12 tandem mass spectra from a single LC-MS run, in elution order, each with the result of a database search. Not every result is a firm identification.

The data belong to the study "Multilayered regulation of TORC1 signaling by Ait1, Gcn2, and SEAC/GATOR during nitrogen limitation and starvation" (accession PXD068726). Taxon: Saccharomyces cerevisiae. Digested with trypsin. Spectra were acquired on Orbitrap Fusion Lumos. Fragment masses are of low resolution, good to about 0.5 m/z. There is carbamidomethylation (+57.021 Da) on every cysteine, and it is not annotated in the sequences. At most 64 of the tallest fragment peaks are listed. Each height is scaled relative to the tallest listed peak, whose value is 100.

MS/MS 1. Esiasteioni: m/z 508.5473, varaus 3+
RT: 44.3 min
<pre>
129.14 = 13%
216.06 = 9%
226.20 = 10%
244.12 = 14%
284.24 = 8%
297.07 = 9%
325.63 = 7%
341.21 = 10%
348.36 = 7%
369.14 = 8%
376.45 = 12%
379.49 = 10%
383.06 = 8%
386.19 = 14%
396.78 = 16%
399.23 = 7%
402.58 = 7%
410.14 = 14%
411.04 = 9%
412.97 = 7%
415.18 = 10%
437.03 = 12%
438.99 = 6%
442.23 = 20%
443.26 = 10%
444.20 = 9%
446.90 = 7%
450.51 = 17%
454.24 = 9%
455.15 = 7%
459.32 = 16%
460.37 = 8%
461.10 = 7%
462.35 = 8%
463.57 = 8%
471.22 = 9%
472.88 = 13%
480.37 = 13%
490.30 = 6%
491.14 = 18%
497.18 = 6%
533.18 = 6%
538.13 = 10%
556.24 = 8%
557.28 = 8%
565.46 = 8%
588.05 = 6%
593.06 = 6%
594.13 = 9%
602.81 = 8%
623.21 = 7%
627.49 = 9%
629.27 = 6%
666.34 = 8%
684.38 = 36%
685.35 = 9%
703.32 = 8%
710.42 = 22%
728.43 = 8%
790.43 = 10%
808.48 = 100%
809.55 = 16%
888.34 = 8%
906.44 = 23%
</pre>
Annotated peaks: y2 +HK 284.24, y3 +G 341.21, y4 +T 442.23, y5 +N 556.24, y6 +A 627.49, y7 +G 684.38, y8++ +I 399.23, b2 +NE 244.12, y1-H2O 129.14, y7-H2O 666.34, b6-H3PO4 629.27, a2 216.06, a3 383.06, y7 isotope 685.35
Peptide call: NES(ph)SDNIGANTGHK
How sure: 0.90
Other contenders: NESS(ph)DNIGANTGHK - 0.10
The fragments leave the site open.
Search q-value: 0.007

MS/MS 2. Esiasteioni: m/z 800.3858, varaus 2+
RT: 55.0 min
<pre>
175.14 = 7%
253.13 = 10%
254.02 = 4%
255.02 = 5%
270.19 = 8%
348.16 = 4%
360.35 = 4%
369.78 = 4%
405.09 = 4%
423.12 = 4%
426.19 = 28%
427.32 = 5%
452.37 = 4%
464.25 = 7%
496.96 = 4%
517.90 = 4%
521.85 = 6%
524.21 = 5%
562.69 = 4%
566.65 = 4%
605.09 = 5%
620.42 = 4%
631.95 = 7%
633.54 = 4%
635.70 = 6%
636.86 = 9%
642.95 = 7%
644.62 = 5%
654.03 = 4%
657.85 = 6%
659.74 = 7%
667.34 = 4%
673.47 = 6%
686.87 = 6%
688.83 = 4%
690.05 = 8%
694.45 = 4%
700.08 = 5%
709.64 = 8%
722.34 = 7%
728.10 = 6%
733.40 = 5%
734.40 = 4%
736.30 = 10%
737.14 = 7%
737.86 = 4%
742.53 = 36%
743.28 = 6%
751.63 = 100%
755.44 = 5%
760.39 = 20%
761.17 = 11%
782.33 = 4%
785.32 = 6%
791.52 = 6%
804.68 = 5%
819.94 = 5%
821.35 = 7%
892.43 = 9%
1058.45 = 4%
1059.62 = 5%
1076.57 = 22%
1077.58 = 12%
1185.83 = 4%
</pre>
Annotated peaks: y1 +R 175.14, y3 +AN 360.35, y8 821.35, y9 +A 892.43, y11 +PS 1076.57, b2 +LR 270.19, b4 +SS(ph) 524.21, y11-H2O 1058.45, b2-NH3 253.13, b4-H3PO4 426.19, prec-H3PO4++ 751.63, b4-H3PO4 isotope 427.32, y11 isotope 1077.58
Peptide call: LRSS(ph)PSASSSSLANR
How sure: 0.90
Other contenders: LRS(ph)SPSASSSSLANR - 0.10
The fragments leave the site open.

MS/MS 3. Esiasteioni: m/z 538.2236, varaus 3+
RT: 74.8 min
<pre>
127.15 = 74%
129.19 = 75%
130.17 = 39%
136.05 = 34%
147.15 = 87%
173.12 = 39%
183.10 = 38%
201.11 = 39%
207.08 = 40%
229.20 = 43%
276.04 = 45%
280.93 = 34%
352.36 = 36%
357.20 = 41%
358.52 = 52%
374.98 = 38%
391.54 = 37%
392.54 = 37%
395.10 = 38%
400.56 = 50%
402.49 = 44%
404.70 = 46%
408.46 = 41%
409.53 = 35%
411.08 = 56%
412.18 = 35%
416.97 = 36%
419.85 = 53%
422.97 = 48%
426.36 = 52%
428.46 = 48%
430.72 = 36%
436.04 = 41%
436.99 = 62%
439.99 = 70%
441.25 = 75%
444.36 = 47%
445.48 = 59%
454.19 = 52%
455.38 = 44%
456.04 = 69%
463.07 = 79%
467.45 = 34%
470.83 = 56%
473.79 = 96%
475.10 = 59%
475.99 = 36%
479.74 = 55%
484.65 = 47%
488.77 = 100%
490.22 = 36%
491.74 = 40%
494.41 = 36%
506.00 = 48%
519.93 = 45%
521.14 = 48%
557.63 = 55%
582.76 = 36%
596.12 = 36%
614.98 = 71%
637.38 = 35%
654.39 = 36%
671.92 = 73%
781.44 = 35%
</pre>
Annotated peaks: y1 +K 147.15, y3 +PL 357.20, y4 +S 444.36, y6 +PI 654.39, b2 +GD 173.12, y8++ or b9-H3PO4++ 479.74, prec-H3PO4+++ 506.00
Peptide call: GDNNS(ph)SHS(ph)PISPLK
How sure: 0.40
Other contenders: GDNNSSHS(ph)PIS(ph)PLK - 0.25; GDNNSS(ph)HS(ph)PISPLK - 0.20
The fragments leave the site open.

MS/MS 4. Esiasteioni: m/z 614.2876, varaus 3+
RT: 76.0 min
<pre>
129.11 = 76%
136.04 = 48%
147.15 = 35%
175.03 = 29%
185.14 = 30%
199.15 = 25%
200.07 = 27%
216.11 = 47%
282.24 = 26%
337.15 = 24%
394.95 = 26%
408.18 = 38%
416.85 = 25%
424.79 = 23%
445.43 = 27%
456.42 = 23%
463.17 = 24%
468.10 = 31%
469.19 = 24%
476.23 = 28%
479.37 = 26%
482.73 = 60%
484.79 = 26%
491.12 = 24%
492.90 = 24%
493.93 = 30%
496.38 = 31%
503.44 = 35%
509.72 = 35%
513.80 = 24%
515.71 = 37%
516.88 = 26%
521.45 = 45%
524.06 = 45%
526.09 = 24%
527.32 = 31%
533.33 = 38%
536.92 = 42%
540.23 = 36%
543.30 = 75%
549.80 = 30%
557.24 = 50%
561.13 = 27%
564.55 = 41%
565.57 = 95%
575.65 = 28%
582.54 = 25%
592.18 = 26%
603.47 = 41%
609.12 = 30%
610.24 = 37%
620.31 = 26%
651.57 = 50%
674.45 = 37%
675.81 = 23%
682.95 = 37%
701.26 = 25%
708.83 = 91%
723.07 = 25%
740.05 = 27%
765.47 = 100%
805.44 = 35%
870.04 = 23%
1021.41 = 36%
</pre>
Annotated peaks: y1 +K 147.15, y4 +TDK 491.12, y5 +E 620.31, y7 +NA 805.44, y9 +TD 1021.41, y11++ +AI 603.47, y13++ +PI 708.83, b2 +S(ph)N 282.24, b11++ 575.65, b13++ +AE 675.81, y1-H2O 129.11
Peptide call: S(ph)NSGPIAITDNAETDKK
How sure: 0.90
Other contenders: SNS(ph)GPIAITDNAETDKK - 0.10
The fragments leave the site open.
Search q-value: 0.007

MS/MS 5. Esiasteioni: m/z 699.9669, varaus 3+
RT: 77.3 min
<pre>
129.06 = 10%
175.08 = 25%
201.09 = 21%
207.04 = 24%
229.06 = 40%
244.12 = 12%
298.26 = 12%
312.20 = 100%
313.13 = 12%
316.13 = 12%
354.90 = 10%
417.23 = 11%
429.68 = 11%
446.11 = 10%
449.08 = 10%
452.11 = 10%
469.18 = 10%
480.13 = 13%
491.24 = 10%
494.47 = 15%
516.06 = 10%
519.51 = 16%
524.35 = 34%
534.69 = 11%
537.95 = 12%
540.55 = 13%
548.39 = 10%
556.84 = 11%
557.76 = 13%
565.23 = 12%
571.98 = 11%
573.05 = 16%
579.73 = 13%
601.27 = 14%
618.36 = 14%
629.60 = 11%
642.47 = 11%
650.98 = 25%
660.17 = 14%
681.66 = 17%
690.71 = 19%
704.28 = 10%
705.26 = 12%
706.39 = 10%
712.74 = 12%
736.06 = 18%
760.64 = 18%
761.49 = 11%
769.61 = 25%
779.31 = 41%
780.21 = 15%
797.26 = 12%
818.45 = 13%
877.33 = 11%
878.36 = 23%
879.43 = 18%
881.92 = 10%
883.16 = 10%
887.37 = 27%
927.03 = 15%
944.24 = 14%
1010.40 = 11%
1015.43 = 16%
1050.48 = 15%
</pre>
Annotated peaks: y1 +R 175.08, y2 +H 312.20, y4 +PD 524.35, y7 +GES(ph) 877.33, y14++ 818.45, b2 +ID 229.06, b3 +S 316.13, b13++ 704.28, y7-H3PO4 779.31, y8-H3PO4 878.36, y9-H3PO4 1015.43, a2 201.09, y7-H3PO4 isotope 780.21
Peptide call: IDSFGTSNYHVGES(ph)PDHR
How sure: 0.99

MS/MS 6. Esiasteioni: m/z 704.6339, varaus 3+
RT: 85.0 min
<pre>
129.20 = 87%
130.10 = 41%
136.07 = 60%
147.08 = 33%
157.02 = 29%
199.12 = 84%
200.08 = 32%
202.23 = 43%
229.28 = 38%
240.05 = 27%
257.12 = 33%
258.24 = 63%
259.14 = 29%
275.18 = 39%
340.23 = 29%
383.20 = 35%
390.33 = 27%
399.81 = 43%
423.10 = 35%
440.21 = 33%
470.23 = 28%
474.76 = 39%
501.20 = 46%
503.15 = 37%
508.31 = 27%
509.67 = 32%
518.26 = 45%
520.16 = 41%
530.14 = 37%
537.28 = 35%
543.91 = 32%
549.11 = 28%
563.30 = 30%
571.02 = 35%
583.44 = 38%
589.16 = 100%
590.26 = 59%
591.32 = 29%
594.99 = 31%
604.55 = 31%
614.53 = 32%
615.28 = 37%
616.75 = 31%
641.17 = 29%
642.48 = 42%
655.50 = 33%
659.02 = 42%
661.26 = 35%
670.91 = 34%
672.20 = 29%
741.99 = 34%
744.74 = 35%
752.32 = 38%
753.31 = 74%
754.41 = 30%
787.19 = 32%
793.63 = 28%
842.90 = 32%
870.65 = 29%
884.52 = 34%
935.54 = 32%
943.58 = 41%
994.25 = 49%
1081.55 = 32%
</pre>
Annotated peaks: y1 +K 147.08, y2 +Q 275.18, y3 +D 390.33, y4 +Q 518.26, y5 +A 589.16, y6 +Y 752.32, y8 +NQ 994.25, y9 +S 1081.55, y10++ +F 615.28, b2 +SN 202.23, b11++ 616.75, y2-H2O 257.12, b16-H3PO4++ 870.65, imm Y 136.07
Peptide call: SNS(ph)SVTNNFSNQYAQDQK
How sure: 0.60
Other contenders: SNSS(ph)VTNNFSNQYAQDQK - 0.20; S(ph)NSSVTNNFSNQYAQDQK - 0.10; SNSSVT(ph)NNFSNQYAQDQK - 0.05
The fragments leave the site open.

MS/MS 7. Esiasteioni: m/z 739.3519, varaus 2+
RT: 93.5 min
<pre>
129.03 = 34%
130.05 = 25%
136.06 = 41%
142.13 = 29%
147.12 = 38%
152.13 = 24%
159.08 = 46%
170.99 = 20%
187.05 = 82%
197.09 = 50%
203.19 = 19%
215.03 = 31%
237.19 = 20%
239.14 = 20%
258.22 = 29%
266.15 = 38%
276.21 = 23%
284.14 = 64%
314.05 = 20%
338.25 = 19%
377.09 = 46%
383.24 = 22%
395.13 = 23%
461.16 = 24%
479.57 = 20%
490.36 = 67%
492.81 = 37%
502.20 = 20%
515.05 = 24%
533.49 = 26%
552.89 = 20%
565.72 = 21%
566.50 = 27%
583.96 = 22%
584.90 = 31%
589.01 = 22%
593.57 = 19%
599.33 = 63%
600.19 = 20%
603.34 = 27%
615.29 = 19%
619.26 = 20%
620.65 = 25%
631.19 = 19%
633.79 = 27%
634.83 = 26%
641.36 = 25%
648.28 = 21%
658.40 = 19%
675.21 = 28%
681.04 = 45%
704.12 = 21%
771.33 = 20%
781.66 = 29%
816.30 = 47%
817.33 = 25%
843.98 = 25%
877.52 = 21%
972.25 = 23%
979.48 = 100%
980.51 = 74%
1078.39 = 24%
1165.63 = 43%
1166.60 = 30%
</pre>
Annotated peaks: y1 +K 147.12, y2 +E 276.21, y3 +T 377.09, y4 +L 490.36, y5 +E 619.26, y9++ 589.01, b2 +LT 215.03, y1-H2O 129.03, y7-H3PO4 816.30, y8-H3PO4 979.48, y9-H3PO4 1078.39, y10-H3PO4 1165.63, y11-H3PO4++ 633.79, b2-H2O 197.09, b3-H2O 284.14, b4-H2O 383.24, a2 187.05, imm Y 136.06, y7-H3PO4 isotope 817.33, y8-H3PO4 isotope 980.51, y10-H3PO4 isotope 1166.60
Peptide call: LTSVYS(ph)QELTEK
How sure: 0.90
Other contenders: LTS(ph)VYSQELTEK - 0.10
The fragments leave the site open.

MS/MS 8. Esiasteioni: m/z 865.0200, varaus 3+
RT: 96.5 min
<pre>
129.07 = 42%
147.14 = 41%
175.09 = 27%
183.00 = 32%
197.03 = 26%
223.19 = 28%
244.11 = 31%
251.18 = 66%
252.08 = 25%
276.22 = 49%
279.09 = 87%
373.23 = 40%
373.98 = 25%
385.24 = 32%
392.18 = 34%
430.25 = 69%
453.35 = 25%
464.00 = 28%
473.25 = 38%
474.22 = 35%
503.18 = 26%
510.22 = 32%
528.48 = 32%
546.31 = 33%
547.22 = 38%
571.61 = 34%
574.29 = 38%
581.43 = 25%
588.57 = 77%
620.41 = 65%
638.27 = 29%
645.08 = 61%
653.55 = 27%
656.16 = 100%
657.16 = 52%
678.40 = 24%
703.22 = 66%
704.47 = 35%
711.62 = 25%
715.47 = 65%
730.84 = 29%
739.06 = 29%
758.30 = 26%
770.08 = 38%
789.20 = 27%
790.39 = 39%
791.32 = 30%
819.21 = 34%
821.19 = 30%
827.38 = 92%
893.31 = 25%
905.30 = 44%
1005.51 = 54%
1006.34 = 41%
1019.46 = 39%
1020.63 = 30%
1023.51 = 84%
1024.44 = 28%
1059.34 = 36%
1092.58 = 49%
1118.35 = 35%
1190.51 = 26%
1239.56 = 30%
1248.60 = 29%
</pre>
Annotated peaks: y1 +R 175.09, y4 +AIN 473.25, y5 +D 588.57, y6 +D 703.22, y7 +S 790.39, y8 +D 905.30, y8++ 453.35, y9 +N 1019.46, y11 +ND 1248.60, y18++ 1059.34, b2 +FK 276.22, b7 821.19, b9-H3PO4 1005.51, b9-H3PO4++ 503.18, b13-H3PO4++ 739.06, b15-H2O++ 893.31, a6 678.40, b9-H3PO4 isotope 1006.34, y9 isotope 1020.63
Peptide call: FKLSDDDS(ph)DIENDNDSDDAINR
How sure: 0.70
Other contenders: FKLS(ph)DDDSDIENDNDSDDAINR - 0.30
The fragments leave the site open.

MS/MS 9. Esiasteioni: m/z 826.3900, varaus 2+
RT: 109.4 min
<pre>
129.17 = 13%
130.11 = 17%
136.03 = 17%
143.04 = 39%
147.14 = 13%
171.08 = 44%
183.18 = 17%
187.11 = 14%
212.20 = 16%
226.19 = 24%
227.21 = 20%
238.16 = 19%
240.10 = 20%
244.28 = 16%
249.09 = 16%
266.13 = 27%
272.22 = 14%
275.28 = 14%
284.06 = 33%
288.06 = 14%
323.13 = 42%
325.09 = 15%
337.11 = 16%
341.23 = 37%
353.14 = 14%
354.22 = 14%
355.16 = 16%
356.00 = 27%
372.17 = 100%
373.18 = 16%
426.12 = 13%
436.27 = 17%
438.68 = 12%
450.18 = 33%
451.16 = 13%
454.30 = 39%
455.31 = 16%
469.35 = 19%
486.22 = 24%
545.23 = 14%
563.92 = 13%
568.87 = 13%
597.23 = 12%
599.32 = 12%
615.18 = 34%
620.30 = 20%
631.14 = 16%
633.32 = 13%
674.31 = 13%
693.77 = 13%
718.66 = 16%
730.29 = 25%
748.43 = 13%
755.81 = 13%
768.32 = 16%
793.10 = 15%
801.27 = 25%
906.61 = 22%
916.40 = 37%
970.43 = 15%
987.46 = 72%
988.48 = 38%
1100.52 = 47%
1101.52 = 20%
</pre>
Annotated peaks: y1 +K 147.14, y3 +PQ 372.17, y4 +N 486.22, y5 +E 615.18, y6 +D 730.29, y7 +A 801.27, y8 +D 916.40, y9 +A 987.46, y10 +I 1100.52, b2 +AV 171.08, b3 +T 272.22, y3-H2O 354.22, y3-NH3 355.16, y5-H2O 597.23, b4-H3PO4 341.23, b5-H3PO4 454.30, a2 143.04, y3 isotope 373.18, b5-H3PO4 isotope 455.31, y9 isotope 988.48, y10 isotope 1101.52
Peptide call: AVTS(ph)IIADADENPQK
How sure: 0.90
Other contenders: AVT(ph)SIIADADENPQK - 0.10
The fragments leave the site open.

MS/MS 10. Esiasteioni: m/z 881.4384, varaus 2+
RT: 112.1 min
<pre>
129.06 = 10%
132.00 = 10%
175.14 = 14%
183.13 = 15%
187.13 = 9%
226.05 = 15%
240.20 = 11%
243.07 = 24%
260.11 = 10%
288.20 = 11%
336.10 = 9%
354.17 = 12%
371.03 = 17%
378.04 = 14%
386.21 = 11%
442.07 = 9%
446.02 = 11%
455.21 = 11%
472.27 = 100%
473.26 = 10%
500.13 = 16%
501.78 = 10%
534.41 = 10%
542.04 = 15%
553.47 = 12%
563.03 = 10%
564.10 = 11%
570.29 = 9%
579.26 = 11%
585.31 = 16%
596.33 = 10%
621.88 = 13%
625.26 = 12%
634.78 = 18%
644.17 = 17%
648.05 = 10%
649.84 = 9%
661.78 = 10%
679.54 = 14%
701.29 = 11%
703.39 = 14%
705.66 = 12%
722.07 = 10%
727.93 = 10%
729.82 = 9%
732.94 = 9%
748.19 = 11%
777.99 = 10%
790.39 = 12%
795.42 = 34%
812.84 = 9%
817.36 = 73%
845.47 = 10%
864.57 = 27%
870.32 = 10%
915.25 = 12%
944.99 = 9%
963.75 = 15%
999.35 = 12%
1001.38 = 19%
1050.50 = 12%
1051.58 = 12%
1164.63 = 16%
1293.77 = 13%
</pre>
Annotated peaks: y1 +R 175.14, y4 +PIS 472.27, y5 +L 585.31, y7 +PI 795.42, b2 +NQ 243.07, b3 +Q 371.03, b4 +E 500.13, b6 +NS 701.29, y4-NH3 455.21, y8-H3PO4 864.57, y10-H3PO4 1050.50, y11-H3PO4 1164.63, b2-NH3 226.05, b3-NH3 354.17, y4 isotope 473.26
Peptide call: NQQENSVS(ph)PILPISR
How sure: 0.98
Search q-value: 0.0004

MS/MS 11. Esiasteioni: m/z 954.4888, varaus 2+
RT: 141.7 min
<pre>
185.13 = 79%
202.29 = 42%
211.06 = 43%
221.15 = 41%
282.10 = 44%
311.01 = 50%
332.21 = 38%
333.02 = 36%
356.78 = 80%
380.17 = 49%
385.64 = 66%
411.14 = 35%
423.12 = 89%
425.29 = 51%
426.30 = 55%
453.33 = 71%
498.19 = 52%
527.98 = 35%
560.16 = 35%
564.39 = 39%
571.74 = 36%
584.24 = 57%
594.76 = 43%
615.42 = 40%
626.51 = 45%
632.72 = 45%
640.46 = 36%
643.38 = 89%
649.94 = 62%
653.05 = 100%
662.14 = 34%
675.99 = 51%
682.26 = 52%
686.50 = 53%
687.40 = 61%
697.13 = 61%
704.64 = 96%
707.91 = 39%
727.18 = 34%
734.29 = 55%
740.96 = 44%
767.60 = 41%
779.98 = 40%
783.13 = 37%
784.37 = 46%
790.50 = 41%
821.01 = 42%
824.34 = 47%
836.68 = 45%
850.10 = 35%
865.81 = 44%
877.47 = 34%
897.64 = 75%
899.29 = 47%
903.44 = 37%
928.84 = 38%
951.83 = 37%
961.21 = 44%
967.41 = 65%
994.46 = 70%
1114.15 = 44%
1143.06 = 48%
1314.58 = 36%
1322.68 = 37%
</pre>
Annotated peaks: y5 687.40, y6 +P 784.37, y7 +L 897.64, y8 +P 994.46, b2 +SN 202.29, y4-H3PO4 426.30, b2-NH3 185.13, b8 or y6-H3PO4 686.50
Peptide call: SNVGAGSLLDPLPYS(ph)PLK
How sure: 0.75
Other contenders: SNVGAGSLLDPLPY(ph)SPLK - 0.20
The fragments leave the site open.

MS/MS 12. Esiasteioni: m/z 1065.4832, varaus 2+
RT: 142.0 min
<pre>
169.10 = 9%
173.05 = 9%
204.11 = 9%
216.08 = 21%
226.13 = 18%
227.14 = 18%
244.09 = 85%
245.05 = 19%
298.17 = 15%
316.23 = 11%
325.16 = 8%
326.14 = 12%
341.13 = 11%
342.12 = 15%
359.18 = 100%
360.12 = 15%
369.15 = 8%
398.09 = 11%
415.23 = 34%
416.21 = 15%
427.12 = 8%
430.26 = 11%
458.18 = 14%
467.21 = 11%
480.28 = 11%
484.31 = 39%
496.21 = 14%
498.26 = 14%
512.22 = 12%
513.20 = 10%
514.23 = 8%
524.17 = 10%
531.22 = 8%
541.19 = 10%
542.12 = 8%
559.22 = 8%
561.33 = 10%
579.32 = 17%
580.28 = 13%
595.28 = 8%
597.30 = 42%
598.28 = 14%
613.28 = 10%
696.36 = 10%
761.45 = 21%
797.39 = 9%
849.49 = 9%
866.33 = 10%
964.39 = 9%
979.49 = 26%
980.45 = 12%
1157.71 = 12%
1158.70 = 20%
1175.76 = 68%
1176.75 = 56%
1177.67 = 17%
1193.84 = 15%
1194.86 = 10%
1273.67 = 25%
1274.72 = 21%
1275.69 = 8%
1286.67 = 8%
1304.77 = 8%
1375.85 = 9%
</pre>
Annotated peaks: y2 +GK 204.11, y4 +PN 415.23, y10 1175.76, b2 +NE 244.09, b3 +D 359.18, b4 +V 458.18, b5 +T 559.22, y5-H3PO4 484.31, y6-H3PO4 597.30, y7-H3PO4 696.36, y8-H3PO4 797.39, y9-H3PO4 964.39, y12-H3PO4 1273.67, b2-H2O 226.13, b3-H2O 341.13, b3-NH3 342.12, b5-H2O 541.19, b6-NH3 613.28, a2 216.08, a4 430.26, a5 531.22, b3 isotope 360.12, y6-H3PO4 isotope 598.28, y10 isotope 1176.75
Peptide call: NEDVTAEPVLS(ph)TVLS(ph)PNGK
How sure: 0.90
Other contenders: NEDVTAEPVLST(ph)VLS(ph)PNGK - 0.10
The fragments leave the site open.
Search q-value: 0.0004